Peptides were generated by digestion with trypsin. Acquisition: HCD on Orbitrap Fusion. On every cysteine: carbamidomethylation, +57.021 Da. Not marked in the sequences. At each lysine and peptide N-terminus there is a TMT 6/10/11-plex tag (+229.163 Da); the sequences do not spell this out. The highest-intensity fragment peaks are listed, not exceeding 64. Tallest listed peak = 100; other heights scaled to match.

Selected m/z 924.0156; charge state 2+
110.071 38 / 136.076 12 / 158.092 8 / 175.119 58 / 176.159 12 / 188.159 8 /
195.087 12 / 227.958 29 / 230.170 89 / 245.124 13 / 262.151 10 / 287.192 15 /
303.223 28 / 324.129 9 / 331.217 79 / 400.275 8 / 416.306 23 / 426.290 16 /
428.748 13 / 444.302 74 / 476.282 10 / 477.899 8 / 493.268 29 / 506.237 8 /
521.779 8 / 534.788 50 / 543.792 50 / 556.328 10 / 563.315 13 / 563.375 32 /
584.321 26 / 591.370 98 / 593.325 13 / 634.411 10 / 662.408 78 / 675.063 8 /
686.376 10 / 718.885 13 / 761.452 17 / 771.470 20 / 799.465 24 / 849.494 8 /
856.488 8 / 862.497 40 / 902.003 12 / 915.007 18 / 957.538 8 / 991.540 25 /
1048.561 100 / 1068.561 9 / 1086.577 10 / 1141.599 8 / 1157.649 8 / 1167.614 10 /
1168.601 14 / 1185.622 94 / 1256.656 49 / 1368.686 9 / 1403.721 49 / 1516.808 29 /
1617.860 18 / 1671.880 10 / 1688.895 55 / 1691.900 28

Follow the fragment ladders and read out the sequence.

With m/z 924.0156 and charge 2+, the precursor has a neutral mass of 1846.017 Da.

y series, read from the C-terminus, starting from water plus a proton (19.018):
y1 175.119: +156.101 = R
y2 262.151: +87.032 = S
y4 476.282: +214.131 = possibly L/I + T (order not shown)
y5 563.315: +87.033 = S
y7 761.452: +198.137 = a gap consistent with V + V
y8 862.497: +101.045 = T
y9 991.540: +129.043 = E
y10 1048.561: +57.021 = G
y11 1185.622: +137.061 = H
y12 1256.656: +71.034 = A
y13 1403.721: +147.065 = F
y14 1516.808: +113.087 = L/I
Delta (MH+ - last y): 330.22 = T with the terminal +229.16

Here is the b series, read from the N-terminus and starting from a proton (1.007):
b1 331.217: +330.210 = T with the terminal +229.16
b2 444.302: +113.085 = L/I
b3 591.370: +147.068 = F
b4 662.408: +71.038 = A
b5 799.465: +137.057 = H
b6 856.488: +57.023 = G
b8 1086.577: +230.089 = possibly E + T, or M + V (order not shown)

So far the sequence reads TLFAHGET<gap 198.137>S<gap 214.131>SR, with masses in place of the unread parts. Any L could be I.

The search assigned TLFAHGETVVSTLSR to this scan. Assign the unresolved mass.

198.137: VV, 198.137 by calculation
214.131: TL, 214.132 by calculation
Whole peptide: calculated 1846.015 Da, measured 1846.017.

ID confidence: 0.99
Peak labels: 175.119 -> y1; 262.151 -> y2; 476.282 -> y4; 563.315 -> y5; 761.452 -> y7; 862.497 -> y8; 991.540 -> y9; 1048.561 -> y10; 1185.622 -> y11; 1256.656 -> y12; 1403.721 -> y13; 1516.808 -> y14; 331.217 -> b1; 444.302 -> b2; 591.370 -> b3; 662.408 -> b4; 799.465 -> b5; 856.488 -> b6; 493.268 -> b7(2+); 1086.577 -> b8; 543.792 -> b8(2+); 593.325 -> b9(2+); 686.376 -> b11(2+); 158.092 -> y1-NH3; 245.124 -> y2-NH3; 1168.601 -> y11-NH3; 426.290 -> b2-H2O; 1068.561 -> b8-H2O; 534.788 -> b8-H2O(2+); 584.321 -> b9-H2O(2+); 303.223 -> a1; 416.306 -> a2; 563.375 -> a3; 634.411 -> a4; 771.470 -> a5; 915.007 -> precursor-H2O(2+); 195.087 -> HG internal; 324.129 -> HGE internal; 110.071 -> imm. H; 230.170 -> whole tag